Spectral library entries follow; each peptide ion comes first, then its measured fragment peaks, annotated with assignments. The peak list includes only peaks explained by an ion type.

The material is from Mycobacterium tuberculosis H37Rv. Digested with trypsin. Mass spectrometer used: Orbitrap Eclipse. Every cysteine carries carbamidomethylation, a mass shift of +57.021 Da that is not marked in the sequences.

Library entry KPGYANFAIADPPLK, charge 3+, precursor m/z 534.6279
120.081 322 imm. F
129.102 199 y1-H2O
136.076 112 imm. Y
147.113 31 y1
157.133 61 int AI-CO
185.129 37 int AI
235.108 29 int YA
308.198 34 int PPL
357.251 88 y3
436.294 47 y4-H2O
454.303 999 y4
517.275 51 b5
569.329 28 y5
614.297 52 b6-NH3
631.322 267 b6
640.367 174 y6
750.394 33 a7
753.451 222 y7
778.389 309 b7
821.430 31 a8
824.487 53 y8
832.403 51 b8-NH3
849.426 229 b8
P(correct): 0.99

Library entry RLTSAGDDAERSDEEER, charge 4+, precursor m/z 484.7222
112.087 152 imm. R-NH3
127.086 328 b2-NH3^2
175.119 961 y1
273.120 245 y4-NH3^2
304.164 406 y2
440.263 804 b4-H2O
458.275 732 b4
488.216 281 int ERSD
525.232 437 y8^2
529.309 472 b5
560.752 924 y9^2
586.335 425 b6
618.269 999 y10^2
675.774 413 y11^2
695.288 354 y12-H2O^2
695.779 333 y12-NH3^2
704.271 481 y12^2
P(correct): 0.99

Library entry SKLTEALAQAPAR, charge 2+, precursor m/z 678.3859
129.113 32 imm. R
175.119 111 y1
198.123 81 b2-H2O
199.108 36 b2-NH3
215.139 38 int LT
216.135 344 b2
302.135 44 int TEA
311.209 205 b3-H2O
326.181 98 y3-NH3
329.219 205 b3
343.210 105 y3
412.255 25 b4-H2O
414.248 110 y4
415.221 34 int LTEA
430.267 38 b4
542.307 182 y5
559.312 34 b5
613.344 419 y6
630.349 44 b6
634.877 30 y12^2
669.380 24 p-H2O^2
726.427 350 y7
743.425 41 b7
797.466 529 y8
908.497 30 y9-H2O
926.507 454 y9
1010.524 31 y10-NH3
1027.554 999 y10
1140.639 694 y11
P(correct): 0.99

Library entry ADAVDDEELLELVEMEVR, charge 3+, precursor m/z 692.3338
159.076 47 a2
175.119 152 y1
185.165 75 int LV-CO
187.071 112 b2
201.123 45 int VE-CO
213.160 34 int LV
215.139 67 int EL-CO
229.119 44 int VE
243.134 125 int EL
257.161 32 y2-NH3
258.109 192 b3
261.090 30 int EM
274.188 257 y2
286.140 29 int DAV
329.183 70 a4
356.219 47 int ELL
357.178 67 b4
360.105 47 int DDE
374.121 43 int DEE
403.231 131 y3
472.206 36 b5
487.205 39 int DEEL
489.147 89 int DDEE
534.272 435 y4
645.304 94 y5-H2O
663.315 999 y5
698.267 30 b7-H2O
762.383 832 y6
827.308 51 b8-H2O
845.321 205 b8
875.468 499 y7
940.391 59 b9-H2O
958.403 239 b9
986.498 73 y8-H2O
1004.509 459 y8
1053.476 39 b10-H2O
1071.484 102 b10
1117.594 162 y9
1182.512 30 b11-H2O
1200.526 135 b11
1230.678 48 y10
P(correct): 0.99

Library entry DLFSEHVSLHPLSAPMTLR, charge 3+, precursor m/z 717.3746
110.071 370 imm. H
120.081 461 imm. F
175.119 354 y1
201.123 511 a2
229.117 151 b2
493.279 242 y9^2
583.289 147 b10^2
617.345 315 y5
641.333 121 y17^3
688.378 201 y6
711.399 112 y13^2
729.317 134 b6
775.417 906 y7
779.936 130 y14^2
828.385 133 b7
887.964 237 y16^2
888.480 392 y8
915.422 106 b8
961.508 117 y17^2
985.552 999 y9
1122.602 175 y10
P(correct): 0.99